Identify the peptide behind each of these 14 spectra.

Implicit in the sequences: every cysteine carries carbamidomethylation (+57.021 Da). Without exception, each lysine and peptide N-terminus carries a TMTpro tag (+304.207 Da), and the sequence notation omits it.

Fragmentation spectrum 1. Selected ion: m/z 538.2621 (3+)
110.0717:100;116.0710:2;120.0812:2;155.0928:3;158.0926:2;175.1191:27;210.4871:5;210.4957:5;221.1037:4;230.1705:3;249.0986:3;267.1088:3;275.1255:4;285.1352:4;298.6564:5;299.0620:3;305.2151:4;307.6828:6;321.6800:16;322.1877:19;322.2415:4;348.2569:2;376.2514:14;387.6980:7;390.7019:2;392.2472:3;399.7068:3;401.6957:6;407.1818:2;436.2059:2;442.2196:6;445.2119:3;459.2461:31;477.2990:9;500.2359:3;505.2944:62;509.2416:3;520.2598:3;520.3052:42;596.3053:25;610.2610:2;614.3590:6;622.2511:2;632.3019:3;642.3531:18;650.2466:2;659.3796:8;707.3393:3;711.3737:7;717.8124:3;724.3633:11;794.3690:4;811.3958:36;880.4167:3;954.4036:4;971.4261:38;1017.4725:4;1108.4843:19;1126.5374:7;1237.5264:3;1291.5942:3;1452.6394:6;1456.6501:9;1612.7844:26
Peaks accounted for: imm. H 110.0717; imm. F 120.0812; y1-NH3 158.0926; y1 175.1191; internal EH-H2O 249.0986; internal EH 267.1088; internal HH 275.1255; internal HF 285.1352; y4²⁺ 298.6564; cleaved tag 305.2151; b3²⁺ 321.6800; y2 322.1877; a1 348.2569; b1 376.2514; b4²⁺ 401.6957; b5-H2O²⁺ 436.2059; y3-NH3 442.2196; b5²⁺ 445.2119; y3 459.2461; a2 477.2990; b6-H2O²⁺ 500.2359; b2 505.2944; b6²⁺ 509.2416; y4 596.3053; y9-H2O²⁺ 610.2610; a3 614.3590; b3 642.3531; y5-NH3 707.3393; y5 724.3633; y6-NH3 794.3690; y6 811.3958; y7-NH3 954.4036; y7 971.4261; b6 1017.4725; y8 1108.4843; y9 1237.5264; b8 1291.5942
Proposed sequence: AEHCSQHHFR (very strong)
Elemental formula: C62[13C]7H102N22[15N]2O19S
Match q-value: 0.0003
Source protein: Nebulette isoform X1 (NEBL, A0A9F2NVJ8)
Protein's organism: Python bivittatus
Precursor neutral mass: 1611.764 Da

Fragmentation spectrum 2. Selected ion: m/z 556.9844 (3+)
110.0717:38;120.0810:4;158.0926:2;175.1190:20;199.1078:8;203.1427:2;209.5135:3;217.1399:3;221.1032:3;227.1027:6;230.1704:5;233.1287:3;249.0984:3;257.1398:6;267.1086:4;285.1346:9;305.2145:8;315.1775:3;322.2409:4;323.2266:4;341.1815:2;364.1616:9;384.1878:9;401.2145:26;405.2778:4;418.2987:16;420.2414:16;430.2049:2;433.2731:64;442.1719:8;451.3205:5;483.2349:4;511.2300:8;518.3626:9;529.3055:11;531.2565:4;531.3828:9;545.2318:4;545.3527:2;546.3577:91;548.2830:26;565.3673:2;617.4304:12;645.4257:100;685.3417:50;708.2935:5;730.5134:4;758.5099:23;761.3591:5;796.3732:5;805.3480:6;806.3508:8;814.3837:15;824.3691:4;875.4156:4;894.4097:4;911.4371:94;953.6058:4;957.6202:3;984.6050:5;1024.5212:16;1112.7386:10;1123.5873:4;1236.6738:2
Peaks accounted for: imm. H 110.0717; imm. F 120.0810; y1-NH3 158.0926; y1 175.1190; internal PE-CO 199.1078; internal PE 227.1027; internal EH-H2O 249.0984; internal HF-CO 257.1398; internal EH 267.1086; internal HF 285.1346; cleaved tag 305.2145; internal PEH 364.1616; y3-NH3 384.1878; y3 401.2145; a1 405.2778; b1 433.2731; internal PEHF 511.2300; a2 518.3626; y4-NH3 531.2565; b2 546.3577; y4 548.2830; a3 617.4304; b3 645.4257; y5 685.3417; a4 730.5134; b4 758.5099; y6-H2O 796.3732; y6 814.3837; y7-NH3 894.4097; y7 911.4371; b6 984.6050; y8 1024.5212; y9 1123.5873; y10 1236.6738
Proposed sequence: QLVLPEHFPER (very strong)
Elemental formula: C71[13C]7H122N18[15N]2O20
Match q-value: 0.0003
Source protein: BTB/POZ domain-containing protein KCTD12-like (LOC103058842, A0A9F5II72)
Protein's organism: Python bivittatus
Precursor neutral mass: 1667.931 Da

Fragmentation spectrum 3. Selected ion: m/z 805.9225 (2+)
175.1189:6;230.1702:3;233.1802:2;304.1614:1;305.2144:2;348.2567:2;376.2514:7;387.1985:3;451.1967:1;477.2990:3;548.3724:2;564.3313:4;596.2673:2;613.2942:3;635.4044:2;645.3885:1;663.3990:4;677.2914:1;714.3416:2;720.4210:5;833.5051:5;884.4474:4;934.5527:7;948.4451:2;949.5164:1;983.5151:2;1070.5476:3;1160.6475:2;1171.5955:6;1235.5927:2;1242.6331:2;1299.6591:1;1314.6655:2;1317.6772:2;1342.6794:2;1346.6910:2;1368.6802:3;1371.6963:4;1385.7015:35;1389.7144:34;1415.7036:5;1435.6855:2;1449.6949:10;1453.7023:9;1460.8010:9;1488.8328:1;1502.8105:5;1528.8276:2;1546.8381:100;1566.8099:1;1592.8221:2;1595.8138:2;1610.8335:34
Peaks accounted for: y1 175.1189; y2 304.1614; cleaved tag 305.2144; a1 348.2567; b1 376.2514; y3-CH4SO 387.1985; y3 451.1967; b2 477.2990; b3 564.3313; y5-CH4SO 613.2942; a4 635.4044; b4-H2O 645.3885; b4 663.3990; y5 677.2914; y6-CH4SO 714.3416; b5 720.4210; b6 833.5051; y8-CH4SO 884.4474; b7 934.5527; y8 948.4451; y9-CH4SO 983.5151; y10-CH4SO 1070.5476; b9 1160.6475; y11-CH4SO 1171.5955; y11 1235.5927; precursor 1610.8335
Proposed sequence: ATSVGITPEM(ox)ER (strong)
Elemental formula: C61[13C]7H116N16[15N]2O24S
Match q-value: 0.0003
Source protein: Nebulette isoform X1 (NEBL, A0A9F2NVJ8)
Protein's organism: Python bivittatus
Precursor neutral mass: 1609.830 Da

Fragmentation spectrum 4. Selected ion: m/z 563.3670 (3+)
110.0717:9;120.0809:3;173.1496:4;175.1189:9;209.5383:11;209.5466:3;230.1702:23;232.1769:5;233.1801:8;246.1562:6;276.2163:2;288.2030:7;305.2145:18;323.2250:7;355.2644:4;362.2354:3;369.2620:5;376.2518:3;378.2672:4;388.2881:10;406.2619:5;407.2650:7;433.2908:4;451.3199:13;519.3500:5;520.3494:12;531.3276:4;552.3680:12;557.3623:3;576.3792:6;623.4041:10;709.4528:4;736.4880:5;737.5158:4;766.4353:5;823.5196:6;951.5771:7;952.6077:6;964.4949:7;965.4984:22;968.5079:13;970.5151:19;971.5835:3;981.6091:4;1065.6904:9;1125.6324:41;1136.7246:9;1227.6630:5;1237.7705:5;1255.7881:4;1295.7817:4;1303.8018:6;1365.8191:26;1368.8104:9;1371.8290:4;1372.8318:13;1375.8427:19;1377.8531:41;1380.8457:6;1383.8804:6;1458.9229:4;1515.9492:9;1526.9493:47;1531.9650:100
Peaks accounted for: cleaved tag 305.2145; b1²⁺ 369.2620; b2²⁺ 433.2908; y1 451.3199; y2 552.3680; precursor-H2O³⁺ 557.3623; y3 623.4041; y4 736.4880; b1 737.5158; y5 823.5196; y6 951.5771; b3 952.6077; b4 1065.6904; b5 1136.7246; b6 1237.7705
Proposed sequence: KQSLATK (strong)
Elemental formula: C57[13C]21H137N13[15N]6O20
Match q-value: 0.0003
Source protein: Unconventional myosin-Ic (MYO1C, A0A9F2R652)
Protein's organism: Python bivittatus
Precursor neutral mass: 1687.079 Da

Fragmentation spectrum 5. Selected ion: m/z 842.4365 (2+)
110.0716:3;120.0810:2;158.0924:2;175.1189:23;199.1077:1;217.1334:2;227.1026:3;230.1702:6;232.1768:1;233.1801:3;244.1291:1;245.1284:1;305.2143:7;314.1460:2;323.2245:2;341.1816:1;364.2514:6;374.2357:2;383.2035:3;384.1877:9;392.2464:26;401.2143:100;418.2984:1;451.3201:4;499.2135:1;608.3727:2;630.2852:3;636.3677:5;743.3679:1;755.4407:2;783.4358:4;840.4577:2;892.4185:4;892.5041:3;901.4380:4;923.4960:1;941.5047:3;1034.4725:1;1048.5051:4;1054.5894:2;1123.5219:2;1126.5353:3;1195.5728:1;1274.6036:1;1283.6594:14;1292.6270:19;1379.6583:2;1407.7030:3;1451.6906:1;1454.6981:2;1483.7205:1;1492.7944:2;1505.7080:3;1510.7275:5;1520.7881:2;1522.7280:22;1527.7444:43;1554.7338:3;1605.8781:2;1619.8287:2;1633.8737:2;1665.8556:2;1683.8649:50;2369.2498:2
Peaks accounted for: imm. F 120.0810; y1-NH3 158.0924; y1 175.1189; internal PE-CO 199.1077; internal PF-CO 217.1334; internal PE 227.1026; internal PF 245.1284; cleaved tag 305.2143; a1 364.2514; y3-H2O 383.2035; y3-NH3 384.1877; b1 392.2464; y3 401.2143; y4-NH3 499.2135; a3 608.3727; y6 630.2852; b3 636.3677; y7 743.3679; a4 755.4407; b4 783.4358; b5 840.4577; y9 901.4380; b6-H2O 923.4960; b6 941.5047; y10 1048.5051; b7 1054.5894; y11 1195.5728; b10 1283.6594; y12 1292.6270; precursor 1683.8649
Proposed sequence: SPFFGTLGGDPER (very strong)
Elemental formula: C70[13C]7H115N17[15N]2O23
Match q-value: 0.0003
Source protein: Constitutive coactivator of PPAR-gamma-like protein 2 isoform X1 (FAM120C, A0A9F2KU11)
Protein's organism: Python bivittatus
Precursor neutral mass: 1682.858 Da

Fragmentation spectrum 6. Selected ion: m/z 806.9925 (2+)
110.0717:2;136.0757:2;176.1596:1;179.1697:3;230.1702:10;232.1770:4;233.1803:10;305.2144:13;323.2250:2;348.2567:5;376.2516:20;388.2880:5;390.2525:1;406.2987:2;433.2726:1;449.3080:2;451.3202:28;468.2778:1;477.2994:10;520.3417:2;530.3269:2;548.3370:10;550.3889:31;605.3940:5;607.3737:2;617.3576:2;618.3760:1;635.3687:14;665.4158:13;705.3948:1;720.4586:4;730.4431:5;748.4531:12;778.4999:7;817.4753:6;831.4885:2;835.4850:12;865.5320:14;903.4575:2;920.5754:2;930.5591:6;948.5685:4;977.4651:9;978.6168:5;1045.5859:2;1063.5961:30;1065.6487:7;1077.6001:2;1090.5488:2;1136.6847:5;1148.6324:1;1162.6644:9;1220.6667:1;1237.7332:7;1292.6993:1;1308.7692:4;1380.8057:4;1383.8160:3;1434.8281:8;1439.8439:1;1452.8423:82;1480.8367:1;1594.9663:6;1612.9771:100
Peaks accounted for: cleaved tag 305.2144; a1 348.2567; b1 376.2516; y5²⁺ 433.2726; a2 449.3080; y1 451.3202; b2 477.2994; a3 520.3417; b3-H2O 530.3269; b3 548.3370; y2 550.3889; a4 607.3737; b4-H2O 617.3576; b4 635.3687; y3 665.4158; a5 720.4586; b5-H2O 730.4431; b5 748.4531; y4 778.4999; b6-H2O 817.4753; b6 835.4850; y5 865.5320; a7 920.5754; b7-H2O 930.5591; b7 948.5685; y6 978.6168; b8-H2O 1045.5859; b8 1063.5961; y7 1065.6487; y8 1136.6847; b9 1162.6644; y9 1237.7332; precursor 1612.9771
Proposed sequence: ATASLSLDVK (very strong)
Elemental formula: C59[13C]14H127N13[15N]4O22
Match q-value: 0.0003
Source protein: Transferrin receptor protein 1 (TFRC, A0A9F2WJE5)
Protein's organism: Python bivittatus
Precursor neutral mass: 1611.970 Da

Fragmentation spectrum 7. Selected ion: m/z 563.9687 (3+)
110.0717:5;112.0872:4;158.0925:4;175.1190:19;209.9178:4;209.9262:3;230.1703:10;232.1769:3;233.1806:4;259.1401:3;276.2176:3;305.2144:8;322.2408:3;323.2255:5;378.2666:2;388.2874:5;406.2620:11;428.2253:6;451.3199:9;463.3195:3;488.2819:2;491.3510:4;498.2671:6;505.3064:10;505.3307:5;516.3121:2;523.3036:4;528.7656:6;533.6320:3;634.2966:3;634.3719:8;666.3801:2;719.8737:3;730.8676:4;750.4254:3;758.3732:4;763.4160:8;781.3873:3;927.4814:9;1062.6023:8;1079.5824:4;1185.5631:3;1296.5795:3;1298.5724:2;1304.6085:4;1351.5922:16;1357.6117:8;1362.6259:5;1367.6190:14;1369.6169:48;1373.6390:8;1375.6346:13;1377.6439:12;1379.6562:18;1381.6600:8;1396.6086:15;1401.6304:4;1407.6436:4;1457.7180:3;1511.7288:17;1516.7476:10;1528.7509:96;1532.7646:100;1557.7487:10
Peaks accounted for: imm. R-NH3 112.0872; y1-NH3 158.0925; y1 175.1190; cleaved tag 305.2144; a1 378.2666; b1 406.2620; b2 505.3307; y5²⁺ 528.7656; b3 634.3719; y3-NH3 750.4254; b4 763.4160; y4 927.4814; y6 1185.5631
Proposed sequence: TVEECCKR (strong)
Elemental formula: C57[13C]14H122N16[15N]4O22S2
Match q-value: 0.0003
Source protein: RING-type E3 ubiquitin transferase (TRIM55, A0A9F5MRV1)
Protein's organism: Python bivittatus
Precursor neutral mass: 1688.884 Da

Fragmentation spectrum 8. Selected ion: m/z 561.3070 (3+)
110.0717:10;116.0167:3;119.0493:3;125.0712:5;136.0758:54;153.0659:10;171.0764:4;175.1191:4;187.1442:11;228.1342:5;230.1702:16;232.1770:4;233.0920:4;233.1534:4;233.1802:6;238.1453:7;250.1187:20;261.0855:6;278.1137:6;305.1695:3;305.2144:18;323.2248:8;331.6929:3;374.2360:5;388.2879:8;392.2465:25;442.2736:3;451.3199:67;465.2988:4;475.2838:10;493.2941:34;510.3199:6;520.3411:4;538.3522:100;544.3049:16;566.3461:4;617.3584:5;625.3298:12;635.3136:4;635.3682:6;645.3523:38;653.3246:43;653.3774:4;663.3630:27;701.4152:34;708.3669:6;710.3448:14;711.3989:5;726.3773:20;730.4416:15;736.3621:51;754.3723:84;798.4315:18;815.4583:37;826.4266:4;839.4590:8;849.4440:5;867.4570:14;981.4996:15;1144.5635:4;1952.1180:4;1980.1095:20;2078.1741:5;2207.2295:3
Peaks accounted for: imm. Y 136.0758; internal IN 228.1342; internal NY-CO 250.1187; internal NY 278.1137; cleaved tag 305.2144; b1 392.2465; y1 451.3199; a2 465.2988; b2-H2O 475.2838; b2 493.2941; y2-H2O 520.3411; y2 538.3522; a3 625.3298; b3-H2O 635.3136; b3 653.3246; y3 701.4152; a4 726.3773; b4-H2O 736.3621; b4 754.3723; y4-NH3 798.4315; y4 815.4583; a5 839.4590; b5-H2O 849.4440; b5 867.4570; b6 981.4996; b7 1144.5635
Proposed sequence: STCTINYSK (very strong)
Elemental formula: C60[13C]14H122N14[15N]4O23S
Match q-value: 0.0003
Source protein: Alpha-aminoadipic semialdehyde dehydrogenase (ALDH7A1, A0A9F2KV25)
Protein's organism: Python bivittatus
Precursor neutral mass: 1680.899 Da

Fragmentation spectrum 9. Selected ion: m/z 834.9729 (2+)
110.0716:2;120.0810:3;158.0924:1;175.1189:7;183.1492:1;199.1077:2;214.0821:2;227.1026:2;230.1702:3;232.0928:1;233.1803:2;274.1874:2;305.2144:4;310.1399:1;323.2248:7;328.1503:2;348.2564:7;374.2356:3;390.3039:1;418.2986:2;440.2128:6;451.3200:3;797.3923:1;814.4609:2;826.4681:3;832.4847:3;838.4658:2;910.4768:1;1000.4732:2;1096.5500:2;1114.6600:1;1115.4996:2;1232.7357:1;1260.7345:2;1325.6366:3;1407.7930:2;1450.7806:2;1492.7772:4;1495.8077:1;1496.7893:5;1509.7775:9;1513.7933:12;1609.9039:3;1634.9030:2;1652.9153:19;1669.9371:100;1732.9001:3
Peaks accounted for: imm. F 120.0810; y1-NH3 158.0924; y1 175.1189; cleaved tag 305.2144; a1 390.3039; b1 418.2986; b4 832.4847; a8 1232.7357; b8 1260.7345; b9 1407.7930
Proposed sequence: LREELPAFFSR (strong)
Elemental formula: C71[13C]7H122N18[15N]2O20
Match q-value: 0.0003
Source protein: Uncharacterized protein C6orf136 homolog (CUNH6orf136, A0A9F2R520)
Protein's organism: Python bivittatus
Precursor neutral mass: 1667.931 Da

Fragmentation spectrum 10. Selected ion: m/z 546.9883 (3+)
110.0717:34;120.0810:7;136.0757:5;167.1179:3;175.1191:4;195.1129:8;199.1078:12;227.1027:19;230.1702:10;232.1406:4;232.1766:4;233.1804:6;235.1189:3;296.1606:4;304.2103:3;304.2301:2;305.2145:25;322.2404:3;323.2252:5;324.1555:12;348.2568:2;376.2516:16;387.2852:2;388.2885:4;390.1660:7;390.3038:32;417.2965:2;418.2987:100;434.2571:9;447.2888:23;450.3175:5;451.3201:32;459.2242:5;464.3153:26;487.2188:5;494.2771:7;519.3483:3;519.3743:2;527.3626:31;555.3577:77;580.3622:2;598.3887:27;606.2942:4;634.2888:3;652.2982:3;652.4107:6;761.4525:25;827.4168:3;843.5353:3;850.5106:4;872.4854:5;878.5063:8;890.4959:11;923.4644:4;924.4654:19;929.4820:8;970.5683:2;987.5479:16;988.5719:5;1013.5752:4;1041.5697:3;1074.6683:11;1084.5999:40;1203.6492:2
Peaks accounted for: imm. H 110.0717; imm. F 120.0810; imm. Y 136.0757; internal PP-CO 167.1179; internal PP 195.1129; internal PE-CO 199.1078; internal PE 227.1027; internal HP 235.1189; cleaved tag 305.2145; internal PPE 324.1555; internal PEY 390.1660; a1 390.3038; b1 418.2987; y1 451.3201; internal PPEY 487.2188; y5²⁺ 494.2771; a2 527.3626; b2 555.3577; y2 598.3887; internal PPEYF 634.2888; b3 652.4107; y3 761.4525; a5 850.5106; y4-H2O 872.4854; b5 878.5063; y4 890.4959; y5 987.5479; a6 1013.5752; b6 1041.5697; y6 1084.5999; y7-H2O 1203.6492
Proposed sequence: IHPPEYFK (very strong)
Elemental formula: C67[13C]14H121N13[15N]4O18
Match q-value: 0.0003
Source protein: Xaa-Pro dipeptidase (PEPD, A0A9F2W7T5)
Protein's organism: Python bivittatus
Precursor neutral mass: 1637.943 Da

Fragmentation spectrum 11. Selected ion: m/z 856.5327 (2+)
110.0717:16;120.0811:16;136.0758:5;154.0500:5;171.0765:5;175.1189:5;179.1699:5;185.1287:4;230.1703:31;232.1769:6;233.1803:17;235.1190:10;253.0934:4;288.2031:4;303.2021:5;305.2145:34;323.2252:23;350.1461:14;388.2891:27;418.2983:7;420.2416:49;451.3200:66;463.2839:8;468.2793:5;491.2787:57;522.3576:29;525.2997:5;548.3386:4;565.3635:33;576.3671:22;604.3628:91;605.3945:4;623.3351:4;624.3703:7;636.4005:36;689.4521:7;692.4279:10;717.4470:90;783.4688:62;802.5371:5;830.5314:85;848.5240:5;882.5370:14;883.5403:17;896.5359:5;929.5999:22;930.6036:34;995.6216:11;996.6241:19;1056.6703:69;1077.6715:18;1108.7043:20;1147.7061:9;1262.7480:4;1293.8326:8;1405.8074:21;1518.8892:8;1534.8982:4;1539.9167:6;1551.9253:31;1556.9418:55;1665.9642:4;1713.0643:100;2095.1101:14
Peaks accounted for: imm. F 120.0811; internal AI 185.1287; cleaved tag 305.2145; b1 420.2416; y1 451.3200; a2 463.2839; b2 491.2787; y2-NH3 548.3386; y2 565.3635; a3 576.3671; b3 604.3628; y3 636.4005; a4 689.4521; b4 717.4470; y4 783.4688; a5 802.5371; b5 830.5314; y5 882.5370; b6 929.5999; y6 995.6216; y7 1108.7043; b8 1147.7061
Proposed sequence: DAIILVFANK (very strong)
Elemental formula: C68[13C]14H136N14[15N]4O20
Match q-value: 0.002
Source protein: ADP-ribosylation factor 6 (LOC103053714, A0A9F2R6X3)
Protein's organism: Python bivittatus
Precursor neutral mass: 1711.051 Da

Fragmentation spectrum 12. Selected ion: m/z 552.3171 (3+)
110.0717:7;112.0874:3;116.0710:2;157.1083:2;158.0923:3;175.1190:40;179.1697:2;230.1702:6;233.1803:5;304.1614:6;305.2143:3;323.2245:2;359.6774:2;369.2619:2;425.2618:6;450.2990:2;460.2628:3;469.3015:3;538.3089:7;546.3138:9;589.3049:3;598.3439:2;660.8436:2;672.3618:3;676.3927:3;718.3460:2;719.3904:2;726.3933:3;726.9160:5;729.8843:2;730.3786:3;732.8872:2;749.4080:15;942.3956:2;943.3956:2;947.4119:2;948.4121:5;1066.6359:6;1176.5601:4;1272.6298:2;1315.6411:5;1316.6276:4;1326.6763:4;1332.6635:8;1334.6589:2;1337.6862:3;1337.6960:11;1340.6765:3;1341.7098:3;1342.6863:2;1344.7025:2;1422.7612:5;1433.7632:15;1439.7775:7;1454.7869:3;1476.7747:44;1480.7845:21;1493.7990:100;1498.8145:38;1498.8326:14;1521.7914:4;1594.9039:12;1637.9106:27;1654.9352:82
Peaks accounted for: imm. R-NH3 112.0874; y1-H2O 157.1083; y1-NH3 158.0923; y1 175.1190; y2 304.1614; cleaved tag 305.2143; y5²⁺ 359.6774; b1²⁺ 369.2619; y3 460.2628; b3²⁺ 469.3015; precursor-H2O³⁺ 546.3138; y4 589.3049; b5²⁺ 598.3439; b6²⁺ 676.3927; y5 718.3460; b4 1066.6359; precursor 1654.9352
Proposed sequence: KAEEERER (strong)
Elemental formula: C57[13C]14H121N17[15N]4O23
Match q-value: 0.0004
Source protein: Caldesmon isoform X1 (CALD1, A0A9F5IH12)
Protein's organism: Python bivittatus
Precursor neutral mass: 1653.929 Da

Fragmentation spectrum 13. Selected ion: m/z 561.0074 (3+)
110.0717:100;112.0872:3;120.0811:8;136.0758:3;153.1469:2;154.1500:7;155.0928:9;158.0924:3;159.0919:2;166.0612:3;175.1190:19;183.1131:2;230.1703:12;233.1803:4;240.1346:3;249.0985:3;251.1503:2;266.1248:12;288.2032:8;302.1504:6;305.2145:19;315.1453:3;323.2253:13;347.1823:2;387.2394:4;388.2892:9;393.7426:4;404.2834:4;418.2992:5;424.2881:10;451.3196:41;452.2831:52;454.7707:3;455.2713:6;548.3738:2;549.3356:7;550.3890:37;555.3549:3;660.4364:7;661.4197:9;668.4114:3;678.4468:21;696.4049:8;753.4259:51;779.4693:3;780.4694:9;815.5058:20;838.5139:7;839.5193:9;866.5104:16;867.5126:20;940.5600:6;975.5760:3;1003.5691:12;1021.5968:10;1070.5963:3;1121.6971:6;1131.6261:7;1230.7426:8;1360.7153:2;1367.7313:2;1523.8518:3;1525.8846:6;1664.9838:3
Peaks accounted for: imm. H 110.0717; imm. F 120.0811; internal IH 251.1503; internal HQ 266.1248; internal PFG 302.1504; cleaved tag 305.2145; a1 424.2881; y1 451.3196; b1 452.2831; b2 549.3356; y2 550.3890; y3-H2O 660.4364; y3-NH3 661.4197; a3 668.4114; y3 678.4468; b3 696.4049; b4 753.4259; y4 815.5058; a5 838.5139; b5 866.5104; a6 975.5760; b6 1003.5691; b7 1131.6261
Proposed sequence: FPFGIHQVK (very strong)
Elemental formula: C69[13C]14H127N15[15N]4O17
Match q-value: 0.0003
Source protein: AT-rich interactive domain-containing protein 1B (ARID1B, A0A9F5IIP3)
Protein's organism: Python bivittatus
Precursor neutral mass: 1680.000 Da

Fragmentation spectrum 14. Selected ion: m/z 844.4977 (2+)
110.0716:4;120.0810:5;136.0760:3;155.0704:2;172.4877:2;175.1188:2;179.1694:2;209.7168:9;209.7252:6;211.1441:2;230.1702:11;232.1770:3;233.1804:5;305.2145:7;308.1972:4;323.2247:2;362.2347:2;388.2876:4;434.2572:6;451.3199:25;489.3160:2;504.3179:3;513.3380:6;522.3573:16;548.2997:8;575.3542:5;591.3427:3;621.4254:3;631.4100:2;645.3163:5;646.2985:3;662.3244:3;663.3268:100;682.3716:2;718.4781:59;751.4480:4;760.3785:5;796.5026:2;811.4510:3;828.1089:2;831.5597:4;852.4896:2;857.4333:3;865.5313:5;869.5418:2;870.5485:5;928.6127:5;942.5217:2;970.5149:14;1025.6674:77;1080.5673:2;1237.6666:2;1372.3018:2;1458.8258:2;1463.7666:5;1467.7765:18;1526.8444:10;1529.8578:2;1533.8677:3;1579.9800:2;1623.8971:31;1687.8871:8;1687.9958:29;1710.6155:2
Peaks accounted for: internal PI 211.1441; cleaved tag 305.2145; internal PPI 308.1972; b1 434.2572; y1 451.3199; internal PPIPV 504.3179; y7²⁺ 513.3380; y2 522.3573; b2 548.2997; internal PPIPVA 575.3542; y3 621.4254; b3-H2O 645.3163; b3-NH3 646.2985; b3 663.3268; y4 718.4781; b4 760.3785; y5 831.5597; b5 857.4333; y6 928.6127; a6 942.5217; b6 970.5149; y7 1025.6674; b9 1237.6666; precursor 1687.9958
Proposed sequence: ENDPPIPVAK (very strong)
Elemental formula: C64[13C]14H128N14[15N]4O22
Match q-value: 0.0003
Source protein: Protein disulfide-isomerase A4 (PDIA4, A0A9F2PNC5)
Protein's organism: Python bivittatus
Precursor neutral mass: 1686.981 Da

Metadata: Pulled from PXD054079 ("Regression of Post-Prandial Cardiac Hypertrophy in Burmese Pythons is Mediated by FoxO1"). The sample is from Python bivittatus. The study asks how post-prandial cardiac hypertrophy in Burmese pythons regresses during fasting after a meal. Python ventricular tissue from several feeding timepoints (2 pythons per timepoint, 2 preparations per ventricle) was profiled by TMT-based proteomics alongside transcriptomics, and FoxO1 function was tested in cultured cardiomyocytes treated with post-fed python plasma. Proteolysis: trypsin. Run on Q Exactive HF-X. Fragment peaks have been charge-reduced to 1+ wherever their charge could be determined.